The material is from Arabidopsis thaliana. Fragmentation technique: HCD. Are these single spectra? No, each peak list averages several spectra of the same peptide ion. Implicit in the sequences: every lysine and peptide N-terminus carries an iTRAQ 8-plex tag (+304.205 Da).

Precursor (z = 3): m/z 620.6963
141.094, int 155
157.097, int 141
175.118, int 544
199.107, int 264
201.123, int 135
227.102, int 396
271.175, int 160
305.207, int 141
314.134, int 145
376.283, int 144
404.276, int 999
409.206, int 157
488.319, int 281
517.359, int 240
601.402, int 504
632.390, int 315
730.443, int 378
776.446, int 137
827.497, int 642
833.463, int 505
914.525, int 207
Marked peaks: [(175.118, "y1"), (199.107, "internal PE-CO"), (201.123, "internal LS"), (227.102, "internal PE"), (271.175, "y2-NH3"), (305.207, "cleaved tag"), (314.134, "internal SPE"), (376.283, "a1"), (404.276, "b1"), (488.319, "y4"), (517.359, "b2"), (601.402, "y5"), (632.390, "b3"), (730.443, "y6"), (776.446, "b5"), (827.497, "y7"), (833.463, "b6"), (914.525, "y8")]
Likeliest peptide: VLDSGGLSPELSILR
Estimated probability: 99%
Elemental formula: C75[13C]7H142N21[15N]O26
Monoisotopic mass: 1859.0671 Da
Explained intensity: 93%
Bond coverage: 11 of 14
Source protein: Protein transport protein SEC31 homolog B (SEC31B, Q8L611)